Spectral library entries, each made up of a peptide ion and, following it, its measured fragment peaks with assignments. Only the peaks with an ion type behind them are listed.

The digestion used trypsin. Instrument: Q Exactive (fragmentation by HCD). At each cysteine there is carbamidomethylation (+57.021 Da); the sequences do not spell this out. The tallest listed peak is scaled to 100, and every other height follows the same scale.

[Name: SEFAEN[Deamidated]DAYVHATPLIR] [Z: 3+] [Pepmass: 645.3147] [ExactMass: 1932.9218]
M/Z        RA         assignment
================================
120.081    100        imm. F
136.076    15         imm. Y
173.092    9          internal-AT
175.119    23         y1
189.087    84         a2
191.118    34         internal-FA-CO
217.082    94         b2
219.113    23         internal-FA
302.098    18         internal-N[Deamidated]DA
364.152    29         b3
404.246    36         y7++
453.776    11         y8++
465.162    10         internal-N[Deamidated]DAY
498.340    34         y4
535.312    8          y9++
570.826    15         y10++
599.386    30         y5
628.341    17         y11++
670.426    59         y6
685.856    30         y12++
741.370    9          y13-H2O++
741.874    12         y13-NH3++
750.378    19         y13++
785.898    15         y14++
786.396    20         y14++ isotope
807.482    97         y7
859.426    8          y15++
906.551    40         y8
1069.608   14         y9
1140.652   10         y10
$$$$
How sure: confident

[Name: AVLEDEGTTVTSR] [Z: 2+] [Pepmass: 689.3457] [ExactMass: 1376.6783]
M/Z        RA         assignment
================================
143.118    69         a2
171.112    78         b2
175.119    14         y1
185.164    7          internal-VL-CO
201.123    4          internal-TV
213.159    6          internal-VL
215.139    40         internal-LE-CO
227.065    4          internal-ED-H2O
243.133    34         internal-LE
245.076    8          internal-ED
262.150    9          y2
284.196    21         b3
346.172    5          y3-NH3
358.161    20         internal-LED
363.199    30         y3
462.266    12         y4
563.315    21         y5
664.363    17         y6
703.371    6          y7-H2O
721.382    65         y7
832.417    10         y8-H2O
850.425    50         y8
965.451    100        y9
1076.489   16         y10-H2O
1094.494   75         y10
1207.578   35         y11
$$$$
How sure: confident

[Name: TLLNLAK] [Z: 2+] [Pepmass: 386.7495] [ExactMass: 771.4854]
M/Z        RA         assignment
================================
129.102    6          y1-H2O
130.086    3          y1-NH3
147.112    8          y1
157.133    3          internal-LA-CO
185.128    3          internal-LA
187.144    100        a2
200.139    6          y2-H2O
201.123    5          y2-NH3
215.139    13         b2
218.150    15         y2
228.134    28         internal-LN
299.172    5          internal-NLA
331.234    10         y3
341.218    20         internal-LLN
412.255    5          internal-LNLA
428.250    4          y4-NH3
445.277    13         y4
541.335    2          y5-NH3
558.361    45         y5
671.440    6          y6
$$$$
How sure: confident